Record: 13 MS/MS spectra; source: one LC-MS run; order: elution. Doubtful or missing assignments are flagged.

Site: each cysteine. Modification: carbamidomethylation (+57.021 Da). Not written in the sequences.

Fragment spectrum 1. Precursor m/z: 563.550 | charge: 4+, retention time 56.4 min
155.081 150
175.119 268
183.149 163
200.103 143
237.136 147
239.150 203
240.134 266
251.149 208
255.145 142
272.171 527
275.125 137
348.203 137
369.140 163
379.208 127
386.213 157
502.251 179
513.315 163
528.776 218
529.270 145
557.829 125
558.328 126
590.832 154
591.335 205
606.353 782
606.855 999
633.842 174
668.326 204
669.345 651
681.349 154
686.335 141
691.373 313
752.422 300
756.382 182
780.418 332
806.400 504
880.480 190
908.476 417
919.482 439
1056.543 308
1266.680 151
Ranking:
1. GIHHGPSVAQPIHLDSTQLSR via the M+1 peak [strong, 90%]
PTMs: none
Species: Homo sapiens
Observed mass: 2250.171 Da (M+1 peak)
Peak annotations:
155.081 150 n/a
175.119 268 y1
183.149 163 n/a
200.103 143 n/a
237.136 147 n/a
239.150 203 n/a
240.134 266 n/a
251.149 208 n/a
255.145 142 n/a
272.171 527 n/a
275.125 137 n/a
348.203 137 int(PIH)
369.140 163 n/a
379.208 127 n/a
386.213 157 n/a
502.251 179 b5
513.315 163 n/a
528.776 218 y9++
529.270 145 n/a
557.829 125 n/a
558.328 126 n/a
590.832 154 n/a
591.335 205 n/a
606.353 782 n/a
606.855 999 n/a
633.842 174 y11++
668.326 204 b7-H2O
669.345 651 n/a
681.349 154 n/a
686.335 141 b7
691.373 313 y6
752.422 300 n/a
756.382 182 n/a
780.418 332 n/a
806.400 504 y7
880.480 190 n/a
908.476 417 n/a
919.482 439 y8
1056.543 308 y9
1266.680 151 y11

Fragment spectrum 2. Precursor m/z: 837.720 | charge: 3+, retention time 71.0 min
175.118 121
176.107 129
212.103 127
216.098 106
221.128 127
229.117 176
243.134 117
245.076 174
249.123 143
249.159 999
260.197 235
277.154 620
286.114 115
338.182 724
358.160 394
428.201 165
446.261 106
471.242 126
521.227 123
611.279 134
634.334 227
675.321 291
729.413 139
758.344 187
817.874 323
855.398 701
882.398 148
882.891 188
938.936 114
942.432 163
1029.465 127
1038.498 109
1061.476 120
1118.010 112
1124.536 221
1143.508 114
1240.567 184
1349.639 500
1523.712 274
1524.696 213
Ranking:
1. LYLDELEGGGN[Deamidated]PGASCKDTSGEIK [moderate, 70%]
2. LYLDELEGGGNPGASCKDTSGEIK via the M+1 peak [very weak, 20%]
A deamidated peptide is hard to tell from a heavier isotope of the unmodified one.
Species: Homo sapiens
Observed mass: 2510.138 Da
Peak annotations (top candidate):
175.118 121 n/a
176.107 129 n/a
212.103 127 n/a
216.098 106 int(GAS)
221.128 127 n/a
229.117 176 n/a
243.134 117 n/a
245.076 174 n/a
249.123 143 n/a
249.159 999 a2
260.197 235 y2
277.154 620 b2
286.114 115 n/a
338.182 724 n/a
358.160 394 int(LDE)
428.201 165 n/a
446.261 106 y4
471.242 126 int(LDEL)
521.227 123 int(YLDE)
611.279 134 n/a
634.334 227 y6
675.321 291 y13++
729.413 139 n/a
758.344 187 n/a
817.874 323 n/a
855.398 701 n/a
882.398 148 n/a
882.891 188 y18++
938.936 114 n/a
942.432 163 n/a
1029.465 127 n/a
1038.498 109 n/a
1061.476 120 y21++
1118.010 112 y22++
1124.536 221 y10
1143.508 114 n/a
1240.567 184 n/a
1349.639 500 y13
1523.712 274 n/a
1524.696 213 n/a

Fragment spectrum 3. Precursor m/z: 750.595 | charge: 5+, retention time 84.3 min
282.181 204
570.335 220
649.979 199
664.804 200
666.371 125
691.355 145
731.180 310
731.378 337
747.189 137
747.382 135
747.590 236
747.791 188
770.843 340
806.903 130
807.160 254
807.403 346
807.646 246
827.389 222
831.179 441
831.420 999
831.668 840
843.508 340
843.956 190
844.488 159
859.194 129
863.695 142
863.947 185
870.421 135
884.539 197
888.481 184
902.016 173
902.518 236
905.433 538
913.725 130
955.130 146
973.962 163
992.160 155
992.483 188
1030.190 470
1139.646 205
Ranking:
1. VTVKPHLLYRPLEQQHGVIPDRDAEFCLFDR [weak, 60%]
Observed mass: 3747.939 Da
Peak annotations:
282.181 204 b3-H2O
570.335 220 n/a
649.979 199 n/a
664.804 200 y10++
666.371 125 b17+++
691.355 145 n/a
731.180 310 n/a
731.378 337 n/a
747.189 137 precursor-NH3^5
747.382 135 n/a
747.590 236 n/a
747.791 188 n/a
770.843 340 y12++
806.903 130 n/a
807.160 254 n/a
807.403 346 n/a
807.646 246 n/a
827.389 222 y13++
831.179 441 n/a
831.420 999 n/a
831.668 840 n/a
843.508 340 n/a
843.956 190 n/a
844.488 159 n/a
859.194 129 n/a
863.695 142 n/a
863.947 185 n/a
870.421 135 n/a
884.539 197 n/a
888.481 184 n/a
902.016 173 b15++
902.518 236 b15++ isotope
905.433 538 y15++
913.725 130 n/a
955.130 146 n/a
973.962 163 y16++
992.160 155 y24+++
992.483 188 n/a
1030.190 470 n/a
1139.646 205 n/a

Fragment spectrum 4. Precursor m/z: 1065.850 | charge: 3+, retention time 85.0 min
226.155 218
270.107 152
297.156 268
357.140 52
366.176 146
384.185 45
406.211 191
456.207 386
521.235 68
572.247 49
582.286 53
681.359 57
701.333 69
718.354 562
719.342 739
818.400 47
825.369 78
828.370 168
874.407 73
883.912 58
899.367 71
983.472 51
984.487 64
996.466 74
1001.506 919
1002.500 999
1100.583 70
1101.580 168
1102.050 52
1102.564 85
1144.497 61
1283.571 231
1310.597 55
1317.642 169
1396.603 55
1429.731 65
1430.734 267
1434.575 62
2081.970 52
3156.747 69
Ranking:
1. VSGPDPKPGSNCSPAQSVLSEVPSVPTN[Deamidated]GMAK [strong, 90%]
PTMs: deamidation on N28
Species: Homo sapiens
Observed mass: 3194.528 Da
Peak annotations:
226.155 218 int(PK)
270.107 152 int(GPD)
297.156 268 int(PAQ)
357.140 52 int(SGPD)
366.176 146 n/a
384.185 45 n/a
406.211 191 y4
456.207 386 b5
521.235 68 y5
572.247 49 n/a
582.286 53 n/a
681.359 57 b7
701.333 69 y7-H2O
718.354 562 n/a
719.342 739 y7
818.400 47 y8
825.369 78 b17-NH3++
828.370 168 n/a
874.407 73 b18-H2O++
883.912 58 n/a
899.367 71 n/a
983.472 51 b20++
984.487 64 y10-H2O
996.466 74 n/a
1001.506 919 n/a
1002.500 999 y10
1100.583 70 n/a
1101.580 168 y11
1102.050 52 n/a
1102.564 85 n/a
1144.497 61 n/a
1283.571 231 b13
1310.597 55 n/a
1317.642 169 y13
1396.603 55 n/a
1429.731 65 n/a
1430.734 267 y14
1434.575 62 n/a
2081.970 52 n/a
3156.747 69 n/a

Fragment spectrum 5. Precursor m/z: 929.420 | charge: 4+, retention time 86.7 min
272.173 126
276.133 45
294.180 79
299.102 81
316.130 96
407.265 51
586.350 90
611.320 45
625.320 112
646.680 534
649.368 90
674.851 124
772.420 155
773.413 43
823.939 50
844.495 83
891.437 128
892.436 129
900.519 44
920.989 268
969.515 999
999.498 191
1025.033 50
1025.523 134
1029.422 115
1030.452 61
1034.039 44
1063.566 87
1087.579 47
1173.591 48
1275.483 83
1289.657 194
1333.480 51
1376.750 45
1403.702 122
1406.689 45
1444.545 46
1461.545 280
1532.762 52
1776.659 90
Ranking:
1. KPEDWDEEMDGEWEPPVIQNPEYKGEWKPR via the M+1 peak [strong, 90%]
PTMs: none
Species: Homo sapiens
Observed mass: 3713.651 Da (M+1 peak)
Peak annotations:
272.173 126 y2
276.133 45 n/a
294.180 79 int(PPV)
299.102 81 n/a
316.130 96 int(EW)
407.265 51 int(PPVI)
586.350 90 y4
611.320 45 n/a
625.320 112 n/a
646.680 534 y16+++
649.368 90 int(PPVIQN)
674.851 124 n/a
772.420 155 y6
773.413 43 n/a
823.939 50 n/a
844.495 83 n/a
891.437 128 n/a
892.436 129 n/a
900.519 44 y7
920.989 268 y15++
969.515 999 y16++
999.498 191 n/a
1025.033 50 y17-H2O++
1025.523 134 y17-NH3++
1029.422 115 b8
1030.452 61 n/a
1034.039 44 y17++
1063.566 87 y8
1087.579 47 n/a
1173.591 48 n/a
1275.483 83 b10
1289.657 194 y10
1333.480 51 n/a
1376.750 45 n/a
1403.702 122 y11
1406.689 45 n/a
1444.545 46 b12-NH3
1461.545 280 b12
1532.762 52 n/a
1776.659 90 b14

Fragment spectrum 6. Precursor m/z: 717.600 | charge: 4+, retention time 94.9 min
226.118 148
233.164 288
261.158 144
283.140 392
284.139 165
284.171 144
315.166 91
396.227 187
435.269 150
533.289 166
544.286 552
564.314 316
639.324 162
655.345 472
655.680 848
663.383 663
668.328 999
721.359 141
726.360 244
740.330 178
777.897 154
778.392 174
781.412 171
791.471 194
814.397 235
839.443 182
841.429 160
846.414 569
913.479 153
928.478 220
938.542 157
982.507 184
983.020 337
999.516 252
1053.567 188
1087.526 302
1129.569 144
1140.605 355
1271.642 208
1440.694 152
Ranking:
1. DSKPPGNLKECSPWMSDFKVEFLR [strong, 90%]
PTMs: only the fixed ones
Species: Homo sapiens
Observed mass: 2866.371 Da
Peak annotations:
226.118 148 n/a
233.164 288 n/a
261.158 144 n/a
283.140 392 n/a
284.139 165 n/a
284.171 144 n/a
315.166 91 n/a
396.227 187 n/a
435.269 150 y3
533.289 166 n/a
544.286 552 n/a
564.314 316 y4
639.324 162 n/a
655.345 472 n/a
655.680 848 n/a
663.383 663 y5
668.328 999 n/a
721.359 141 n/a
726.360 244 n/a
740.330 178 n/a
777.897 154 y12++
778.392 174 y12++ isotope
781.412 171 n/a
791.471 194 y6
814.397 235 n/a
839.443 182 n/a
841.429 160 n/a
846.414 569 y21+++
913.479 153 n/a
928.478 220 n/a
938.542 157 y7
982.507 184 n/a
983.020 337 n/a
999.516 252 n/a
1053.567 188 y8
1087.526 302 n/a
1129.569 144 n/a
1140.605 355 y9
1271.642 208 y10
1440.694 152 y11-NH3

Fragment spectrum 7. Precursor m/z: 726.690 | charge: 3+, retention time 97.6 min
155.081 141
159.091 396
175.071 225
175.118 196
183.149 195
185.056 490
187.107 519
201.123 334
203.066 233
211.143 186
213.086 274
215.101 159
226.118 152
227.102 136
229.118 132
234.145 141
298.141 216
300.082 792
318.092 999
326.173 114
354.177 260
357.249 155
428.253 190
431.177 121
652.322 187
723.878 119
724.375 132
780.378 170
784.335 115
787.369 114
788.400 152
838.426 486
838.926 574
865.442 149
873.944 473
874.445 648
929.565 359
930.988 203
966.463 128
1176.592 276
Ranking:
1. DSDLATQNRPLWQCFLGR via the M+1 peak [moderate, 65%]
2. DSDLATQ[Deamidated]NRPLWQCFLGR [very weak, 20%]
3. DSDLATQN[Deamidated]RPLWQCFLGR [very weak, 5%]
Species: Homo sapiens
Observed mass: 2177.048 Da (M+1 peak)
Peak annotations (top candidate):
155.081 141 n/a
159.091 396 imm(W)
175.071 225 a2
175.118 196 y1
183.149 195 int(PL-CO)
185.056 490 b2-H2O
187.107 519 n/a
201.123 334 int(DL-CO)
203.066 233 b2
211.143 186 int(PL)
213.086 274 n/a
215.101 159 n/a
226.118 152 n/a
227.102 136 n/a
229.118 132 int(DL)
234.145 141 n/a
298.141 216 n/a
300.082 792 b3-H2O
318.092 999 b3
326.173 114 n/a
354.177 260 n/a
357.249 155 n/a
428.253 190 n/a
431.177 121 b4
652.322 187 y5
723.878 119 y11++
724.375 132 y11++ isotope
780.378 170 y6
784.335 115 n/a
787.369 114 n/a
788.400 152 n/a
838.426 486 y13++
838.926 574 y13++ isotope
865.442 149 n/a
873.944 473 y14++
874.445 648 y14++ isotope
929.565 359 n/a
930.988 203 n/a
966.463 128 y7
1176.592 276 y9

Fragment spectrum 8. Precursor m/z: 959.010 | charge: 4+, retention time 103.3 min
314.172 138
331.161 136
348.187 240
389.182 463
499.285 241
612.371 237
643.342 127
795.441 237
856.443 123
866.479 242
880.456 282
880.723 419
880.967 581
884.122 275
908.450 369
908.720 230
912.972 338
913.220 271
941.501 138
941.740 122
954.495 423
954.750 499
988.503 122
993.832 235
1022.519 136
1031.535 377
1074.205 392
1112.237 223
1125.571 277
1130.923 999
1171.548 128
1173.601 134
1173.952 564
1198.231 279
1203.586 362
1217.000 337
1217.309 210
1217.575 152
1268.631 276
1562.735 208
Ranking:
1. ALEKGIEILTDMSRPVELSDRETLLNSATTSLNSK via the M+1 peak [weak, 60%]
Observed mass: 3832.011 Da (M+1 peak)
Peak annotations:
314.172 138 b3
331.161 136 y3-NH3
348.187 240 y3
389.182 463 n/a
499.285 241 b5
612.371 237 b6
643.342 127 n/a
795.441 237 n/a
856.443 123 n/a
866.479 242 n/a
880.456 282 n/a
880.723 419 n/a
880.967 581 n/a
884.122 275 n/a
908.450 369 y9
908.720 230 n/a
912.972 338 n/a
913.220 271 n/a
941.501 138 n/a
941.740 122 n/a
954.495 423 precursor-NH3++++
954.750 499 precursor-NH3++++ isotope
988.503 122 n/a
993.832 235 n/a
1022.519 136 y10
1031.535 377 y19-NH3++
1074.205 392 y29+++
1112.237 223 n/a
1125.571 277 n/a
1130.923 999 y31+++
1171.548 128 n/a
1173.601 134 y32+++
1173.952 564 n/a
1198.231 279 n/a
1203.586 362 n/a
1217.000 337 n/a
1217.309 210 n/a
1217.575 152 n/a
1268.631 276 n/a
1562.735 208 n/a

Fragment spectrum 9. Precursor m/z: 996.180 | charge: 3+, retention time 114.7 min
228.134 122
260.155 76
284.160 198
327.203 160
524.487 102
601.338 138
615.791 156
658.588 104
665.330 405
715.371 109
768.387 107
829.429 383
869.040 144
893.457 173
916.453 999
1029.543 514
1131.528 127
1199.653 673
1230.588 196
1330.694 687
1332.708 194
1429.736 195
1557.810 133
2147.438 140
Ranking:
1. HVDAHATLNDGVVVQVMGLLSNNNQALR via the M+1 peak [moderate, 75%]
2. HVDAHATLNDGVVVQ[Deamidated]VMGLLSNNNQALR [very weak, 10%]
Species: Homo sapiens
Observed mass: 2985.518 Da (M+1 peak)
Peak annotations (top candidate):
228.134 122 int(LN)
260.155 76 n/a
284.160 198 n/a
327.203 160 int(VVQ)
524.487 102 n/a
601.338 138 y5
615.791 156 b12++
658.588 104 n/a
665.330 405 b13++
715.371 109 y6
768.387 107 n/a
829.429 383 y7
869.040 144 n/a
893.457 173 n/a
916.453 999 y8
1029.543 514 y9
1131.528 127 b11
1199.653 673 y11
1230.588 196 b12
1330.694 687 y12
1332.708 194 n/a
1429.736 195 y13
1557.810 133 y14
2147.438 140 n/a

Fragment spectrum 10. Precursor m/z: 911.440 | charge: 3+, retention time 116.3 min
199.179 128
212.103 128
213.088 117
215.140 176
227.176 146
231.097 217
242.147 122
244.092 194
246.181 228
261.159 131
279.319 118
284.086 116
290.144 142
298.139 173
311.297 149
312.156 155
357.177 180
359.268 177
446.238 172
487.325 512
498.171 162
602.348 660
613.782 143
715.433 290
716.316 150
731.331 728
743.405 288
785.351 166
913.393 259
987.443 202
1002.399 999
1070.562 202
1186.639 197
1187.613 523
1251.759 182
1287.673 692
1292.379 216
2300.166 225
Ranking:
1. [Carbamyl]-QEDKDDLDVTELTNEDLLDQLVK via the M+1 peak [weak, 60%]
2. [Carbamyl]-QEDKDDLDVTELTN[Deamidated]EDLLDQLVK [very weak, 25%]
Species: Homo sapiens
Observed mass: 2731.298 Da (M+1 peak)
Peak annotations (top candidate):
199.179 128 n/a
212.103 128 n/a
213.088 117 n/a
215.140 176 n/a
227.176 146 n/a
231.097 217 n/a
242.147 122 n/a
244.092 194 n/a
246.181 228 y2
261.159 131 n/a
279.319 118 n/a
284.086 116 b2-NH3
290.144 142 n/a
298.139 173 n/a
311.297 149 n/a
312.156 155 n/a
357.177 180 int(LDQ)
359.268 177 y3
446.238 172 n/a
487.325 512 y4
498.171 162 n/a
602.348 660 y5
613.782 143 n/a
715.433 290 y6
716.316 150 n/a
731.331 728 n/a
743.405 288 n/a
785.351 166 n/a
913.393 259 n/a
987.443 202 n/a
1002.399 999 b8
1070.562 202 n/a
1186.639 197 y10
1187.613 523 n/a
1251.759 182 n/a
1287.673 692 y11
1292.379 216 n/a
2300.166 225 n/a

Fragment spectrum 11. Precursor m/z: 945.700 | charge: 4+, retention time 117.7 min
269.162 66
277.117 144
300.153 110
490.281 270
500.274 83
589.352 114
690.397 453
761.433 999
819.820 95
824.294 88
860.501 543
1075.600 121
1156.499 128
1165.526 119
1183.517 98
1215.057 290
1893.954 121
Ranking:
1. GLEVTDDSPKYN[Deamidated]YHLDSSGSYVFENTVATVMALR [strong, 85%]
PTMs: deamidation on N12
Species: Homo sapiens
Observed mass: 3778.771 Da
Peak annotations:
269.162 66 n/a
277.117 144 int(FE)
300.153 110 b3
490.281 270 y4
500.274 83 b5
589.352 114 y5
690.397 453 y6
761.433 999 y7
819.820 95 n/a
824.294 88 n/a
860.501 543 y8
1075.600 121 y10
1156.499 128 b21-H2O++
1165.526 119 b21++
1183.517 98 n/a
1215.057 290 b22++
1893.954 121 n/a

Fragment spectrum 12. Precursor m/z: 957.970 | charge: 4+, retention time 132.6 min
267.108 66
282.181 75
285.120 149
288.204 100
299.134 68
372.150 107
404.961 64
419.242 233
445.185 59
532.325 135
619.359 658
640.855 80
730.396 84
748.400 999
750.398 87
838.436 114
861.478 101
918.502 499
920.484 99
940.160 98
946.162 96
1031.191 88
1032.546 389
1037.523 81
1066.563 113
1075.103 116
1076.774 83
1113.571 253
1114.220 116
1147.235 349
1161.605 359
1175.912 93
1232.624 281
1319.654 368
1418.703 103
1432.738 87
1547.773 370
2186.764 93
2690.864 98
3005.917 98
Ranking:
1. GASSSTNDASDPTTKEFETLIKDLSAENGLESLMLR via the M+1 peak [strong, 90%]
PTMs: none
Species: Homo sapiens
Observed mass: 3827.851 Da (M+1 peak)
Peak annotations:
267.108 66 n/a
282.181 75 n/a
285.120 149 b4-H2O
288.204 100 y2
299.134 68 n/a
372.150 107 b5-H2O
404.961 64 n/a
419.242 233 y3
445.185 59 n/a
532.325 135 y4
619.359 658 y5
640.855 80 n/a
730.396 84 y6-H2O
748.400 999 y6
750.398 87 n/a
838.436 114 y15++
861.478 101 y7
918.502 499 y8
920.484 99 n/a
940.160 98 n/a
946.162 96 n/a
1031.191 88 n/a
1032.546 389 y9
1037.523 81 n/a
1066.563 113 y19++
1075.103 116 n/a
1076.774 83 n/a
1113.571 253 n/a
1114.220 116 n/a
1147.235 349 n/a
1161.605 359 y10
1175.912 93 y32+++
1232.624 281 y11
1319.654 368 y12
1418.703 103 n/a
1432.738 87 y13
1547.773 370 y14
2186.764 93 n/a
2690.864 98 n/a
3005.917 98 n/a

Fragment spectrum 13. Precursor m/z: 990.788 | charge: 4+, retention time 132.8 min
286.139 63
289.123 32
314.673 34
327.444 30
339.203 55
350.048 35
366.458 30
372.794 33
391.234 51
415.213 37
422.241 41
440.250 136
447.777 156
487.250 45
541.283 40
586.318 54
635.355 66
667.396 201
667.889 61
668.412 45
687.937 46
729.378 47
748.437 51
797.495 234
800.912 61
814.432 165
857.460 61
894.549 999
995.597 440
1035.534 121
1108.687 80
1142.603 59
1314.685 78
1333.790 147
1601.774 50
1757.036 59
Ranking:
1. TADKAVDLSKDGLLGDILQDLNTETPQITPPPVMILK [strong, 90%]
PTMs: none
Species: Homo sapiens
Observed mass: 3959.123 Da
Peak annotations:
286.139 63 int(AVD)
289.123 32 n/a
314.673 34 n/a
327.444 30 n/a
339.203 55 int(PQI)
350.048 35 n/a
366.458 30 n/a
372.794 33 n/a
391.234 51 int(PPPV)
415.213 37 n/a
422.241 41 n/a
440.250 136 int(TPQI)
447.777 156 y8++
487.250 45 b5
541.283 40 n/a
586.318 54 b6
635.355 66 int(PPPVMI)
667.396 201 y12++
667.889 61 n/a
668.412 45 n/a
687.937 46 n/a
729.378 47 n/a
748.437 51 n/a
797.495 234 y7
800.912 61 n/a
814.432 165 b8
857.460 61 n/a
894.549 999 y8
995.597 440 y9
1035.534 121 n/a
1108.687 80 y10
1142.603 59 n/a
1314.685 78 b13
1333.790 147 y12
1601.774 50 n/a
1757.036 59 n/a

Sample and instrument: Derived from Homo sapiens. Sample conditions: material: cultured cells; fraction: HILIC fraction 14. Digestion of the proteins employed trypsin. Acquired with HCD fragmentation.